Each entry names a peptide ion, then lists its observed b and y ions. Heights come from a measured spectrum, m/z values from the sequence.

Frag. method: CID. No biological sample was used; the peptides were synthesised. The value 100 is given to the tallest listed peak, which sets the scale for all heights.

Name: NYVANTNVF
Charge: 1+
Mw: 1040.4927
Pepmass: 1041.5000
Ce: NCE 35
m/z	相対強度	帰属
377.18	4	b3
379.20	1	y3
448.22	2	b4
480.25	1	y4
562.26	4	b5
594.29	3	y5
663.31	9	b6
665.33	8	y6
764.39	8	y7
777.35	7	b7
876.42	100	b8
927.46	2	y8
$$$$

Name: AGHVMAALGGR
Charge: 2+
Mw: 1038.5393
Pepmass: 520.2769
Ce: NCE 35
m/z	相対強度	帰属
175.12	1	y1
232.14	2	y2
237.15	6	y5²⁺
266.12	33	b3
284.14	1	b6²⁺
289.16	12	y3
338.18	2	y7²⁺
365.19	31	b4
376.20	1	b8²⁺
387.72	1	y8²⁺
402.25	12	y4
433.22	1	b10²⁺
456.25	96	y9²⁺
473.28	17	y5
484.76	8	y10²⁺
496.23	19	b5
544.32	30	y6
567.27	13	b6
638.31	9	b7
675.36	100	y7
751.39	12	b8
774.43	43	y8
808.41	2	b9
865.43	1	b10
911.49	1	y9
968.51	1	y10
$$$$

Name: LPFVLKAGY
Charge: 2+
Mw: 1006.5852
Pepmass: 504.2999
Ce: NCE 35
m/z	相対強度	帰属
182.08	2	y1
211.14	6	b2
239.10	1	y2
276.16	1	y5²⁺
310.14	1	y3
325.70	1	y6²⁺
349.73	1	b6²⁺
358.21	5	b3
385.25	1	b7²⁺
399.23	9	y7²⁺
413.76	1	b8²⁺
438.23	6	y4
447.76	100	y8²⁺
457.28	6	b4
551.32	26	y5
570.36	3	b5
650.39	15	y6
698.46	2	b6
769.50	1	b7
797.46	28	y7
826.52	2	b8
894.51	4	y8
$$$$

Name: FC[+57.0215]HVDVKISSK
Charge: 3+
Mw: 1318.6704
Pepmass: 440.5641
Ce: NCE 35
m/z	相対強度	帰属
147.11	1	y1
161.09	1	y3²⁺
217.63	1	y4²⁺
223.09	1	b3²⁺
234.14	2	y2
272.62	1	b4²⁺
281.68	3	y5²⁺
308.11	4	b2
321.18	3	y3
331.22	100	y6²⁺
379.67	1	b6²⁺
434.26	9	y4
443.72	1	b7²⁺
445.17	1	b3
500.26	4	b8²⁺
543.77	3	b9²⁺
544.23	3	b4
562.36	4	y5
586.81	7	y10²⁺
587.29	9	b10²⁺
659.26	43	b5
661.42	4	y6
758.33	3	b6
776.45	2	y7
875.52	1	y8
886.42	1	b7
999.51	1	b8
1012.58	1	y9
1086.54	1	b9
$$$$

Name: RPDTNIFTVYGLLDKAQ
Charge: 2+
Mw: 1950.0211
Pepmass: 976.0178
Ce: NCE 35
m/z	相対強度	帰属
346.21	8	y3
369.19	10	b3
454.25	1	y8²⁺
461.24	8	y4
470.24	2	b4
473.24	1	b8²⁺
522.78	1	b9²⁺
574.32	8	y5
584.28	3	b5
604.31	2	b10²⁺
632.82	11	b11²⁺
684.38	1	y12²⁺
687.40	2	y6
689.36	5	b12²⁺
697.36	12	b6
741.40	1	y13²⁺
744.43	12	y7
745.90	4	b13²⁺
803.42	3	b14²⁺
844.43	17	b7
849.44	1	y15²⁺
867.46	5	b15²⁺
897.97	1	y16²⁺
902.98	100	b16²⁺
907.49	22	y8
945.48	18	b8
1006.56	5	y9
1044.55	46	b9
1107.60	7	y10
1207.61	37	b10
1254.67	7	y11
1264.63	18	b11
1367.76	1	y12
1377.72	35	b12
1481.80	1	y13
1490.80	31	b13
1582.85	16	y14
1605.83	33	b14
1697.87	12	y15
1733.92	3	b15
1794.93	1	y16
1804.96	1	b16
$$$$

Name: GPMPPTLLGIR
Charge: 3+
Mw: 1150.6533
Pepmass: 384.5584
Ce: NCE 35
m/z	相対強度	帰属
144.61	1	y2²⁺
155.08	24	b2
173.12	3	y3²⁺
175.12	4	y1
229.66	15	y4²⁺
286.12	22	b3
286.20	22	y5²⁺
288.20	9	y2
345.22	100	y3
383.17	1	b4
385.25	1	y7²⁺
458.31	50	y4
480.23	1	b5
499.30	1	y9²⁺
547.82	1	y10²⁺
571.39	1	y5
581.28	1	b6
672.44	1	y6
694.36	2	b7
807.44	1	b8
864.46	1	b9
$$$$

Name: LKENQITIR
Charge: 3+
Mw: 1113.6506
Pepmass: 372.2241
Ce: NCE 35
m/z	相対強度	帰属
144.61	1	y2²⁺
175.12	2	y1
186.12	1	b3²⁺
195.13	4	y3²⁺
242.19	4	b2
243.14	3	b4²⁺
251.67	7	y4²⁺
288.20	9	y2
307.17	20	b5²⁺
315.70	1	y5²⁺
363.71	32	b6²⁺
371.23	1	b3
372.72	1	y6²⁺
389.25	100	y3
414.23	3	b7²⁺
437.24	4	y7²⁺
470.78	1	b8²⁺
485.27	5	b4
501.29	12	y8²⁺
502.33	22	y4
613.33	15	b5
630.39	1	y5
726.41	1	b6
744.44	1	y6
827.46	1	b7
$$$$

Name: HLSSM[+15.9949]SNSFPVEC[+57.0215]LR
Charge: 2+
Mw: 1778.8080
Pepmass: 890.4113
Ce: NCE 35
m/z	相対強度	帰属
251.15	5	b2
288.20	1	y2
338.18	2	b3
387.17	1	b7²⁺
425.21	2	b4
448.23	13	y3
504.22	1	b9²⁺
504.25	1	y8²⁺
561.27	1	y9²⁺
572.25	2	b5
577.28	11	y4
602.28	1	b11²⁺
604.79	1	y10²⁺
659.28	2	b6
666.80	1	b12²⁺
676.34	3	y5
678.31	1	y11²⁺
746.81	1	b13²⁺
765.34	1	y13²⁺
773.32	100	b7
773.40	100	y6
803.36	2	b14²⁺
821.88	5	y14²⁺
860.36	15	b8
920.47	23	y7
1007.43	51	b9
1007.50	51	y8
1104.48	3	b10
1121.54	10	y9
1203.55	8	b11
1208.57	18	y10
1332.59	9	b12
1355.61	7	y11
1442.64	17	y12
1492.62	2	b13
1529.67	69	y13
1605.70	5	b14
1642.76	3	y14
$$$$

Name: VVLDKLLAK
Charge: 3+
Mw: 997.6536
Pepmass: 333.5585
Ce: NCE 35
m/z	相対強度	帰属
147.11	1	y1
166.12	1	y3²⁺
199.14	14	b2
218.15	1	y2
222.66	1	y4²⁺
278.18	1	b5²⁺
286.71	2	y5²⁺
312.23	1	b3
344.22	2	y6²⁺
400.77	100	y7²⁺
426.78	1	b8²⁺
427.26	1	b4
444.32	1	y4
450.30	21	y8²⁺
555.35	1	b5
572.41	1	y5
668.43	1	b6
687.44	1	y6
800.52	1	y7
$$$$

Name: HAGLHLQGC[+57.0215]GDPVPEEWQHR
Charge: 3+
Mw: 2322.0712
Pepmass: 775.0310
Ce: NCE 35
m/z	相対強度	帰属
266.12	2	b3
312.18	5	y2
315.18	2	b6²⁺
378.18	1	y5²⁺
379.21	4	b4
440.24	4	y3
442.70	2	y6²⁺
491.23	74	y7²⁺
516.25	6	b10²⁺
516.27	6	b5
573.76	47	b11²⁺
589.29	71	y9²⁺
622.29	38	b12²⁺
626.32	10	y4
629.35	13	b6
646.80	7	y10²⁺
671.82	78	b13²⁺
675.32	9	y11²⁺
755.33	16	y12²⁺
755.36	16	y5
757.41	80	b7
783.84	3	y13²⁺
814.43	2	b8
847.87	3	y14²⁺
849.39	5	b16²⁺
884.40	5	y6
942.43	2	b17²⁺
972.94	5	y16²⁺
974.46	3	b9
981.45	100	y7
1006.46	4	b18²⁺
1031.48	5	b10
1057.99	14	y18²⁺
1074.99	5	b19²⁺
1080.52	3	y8
1093.51	2	y19²⁺
1146.51	55	b11
1177.57	15	y9
1292.60	3	y10
1342.63	16	b13
1349.62	3	y11
1509.65	1	y12
1566.68	1	y13
$$$$

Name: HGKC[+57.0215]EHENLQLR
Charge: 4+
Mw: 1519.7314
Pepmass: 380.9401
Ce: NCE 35
m/z	相対強度	帰属
144.61	1	y2²⁺
161.74	1	b4³⁺
162.09	1	b3²⁺
175.12	8	y1
195.09	1	b2
208.63	4	y3²⁺
242.11	3	b4²⁺
250.44	1	b6³⁺
265.18	13	y4²⁺
288.20	100	y2
293.46	7	b7³⁺
303.83	1	y7³⁺
322.20	8	y5²⁺
323.18	3	b3
331.47	48	b8³⁺
346.85	1	y8³⁺
369.17	54	b9³⁺
375.16	49	b6²⁺
386.72	1	y6²⁺
400.19	12	y9³⁺
411.85	39	b10³⁺
416.26	68	y3
439.68	11	b7²⁺
442.89	3	y10³⁺
449.55	3	b11³⁺
461.90	4	y11³⁺
483.21	1	b4
496.70	91	b8²⁺
519.77	2	y8²⁺
529.35	8	y4
553.25	36	b9²⁺
599.79	1	y9²⁺
612.26	3	b5
617.28	7	b10²⁺
643.39	1	y5
749.31	1	b6
772.43	1	y6
$$$$

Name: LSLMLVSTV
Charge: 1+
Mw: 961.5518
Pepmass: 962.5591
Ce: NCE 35
m/z	相対強度	帰属
306.17	1	y3
314.21	13	b3
405.23	1	y4
445.25	11	b4
518.32	7	y5
558.33	23	b5
649.36	5	y6
657.40	100	b6
744.43	35	b7
762.44	5	y7
845.48	66	b8
849.48	4	y8
$$$$